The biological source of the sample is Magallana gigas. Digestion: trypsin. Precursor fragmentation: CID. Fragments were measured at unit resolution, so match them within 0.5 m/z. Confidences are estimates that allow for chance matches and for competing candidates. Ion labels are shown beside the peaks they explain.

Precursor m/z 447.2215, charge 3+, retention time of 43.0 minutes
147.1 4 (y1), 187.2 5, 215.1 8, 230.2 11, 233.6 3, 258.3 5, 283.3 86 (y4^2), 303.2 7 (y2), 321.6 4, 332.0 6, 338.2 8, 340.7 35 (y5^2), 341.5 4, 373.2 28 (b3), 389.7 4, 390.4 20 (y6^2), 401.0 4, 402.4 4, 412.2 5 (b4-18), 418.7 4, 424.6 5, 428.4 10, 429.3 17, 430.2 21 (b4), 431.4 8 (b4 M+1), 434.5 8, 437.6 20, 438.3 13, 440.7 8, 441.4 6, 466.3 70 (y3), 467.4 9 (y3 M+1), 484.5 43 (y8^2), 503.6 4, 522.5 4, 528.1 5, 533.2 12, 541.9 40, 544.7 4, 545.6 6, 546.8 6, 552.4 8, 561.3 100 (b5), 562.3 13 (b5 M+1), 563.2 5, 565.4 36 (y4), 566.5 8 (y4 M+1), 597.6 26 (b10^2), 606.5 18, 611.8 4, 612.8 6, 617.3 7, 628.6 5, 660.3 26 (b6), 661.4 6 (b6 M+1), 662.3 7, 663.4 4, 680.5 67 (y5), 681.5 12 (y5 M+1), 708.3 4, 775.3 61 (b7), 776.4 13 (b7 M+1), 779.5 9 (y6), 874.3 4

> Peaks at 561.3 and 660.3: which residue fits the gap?
The residue mass of valine (V) is 99.1, which matches the gap of 99.0.

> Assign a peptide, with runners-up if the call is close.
{"[Gln->pyro-Glu]-QFNGMVDVYRK": 0.99}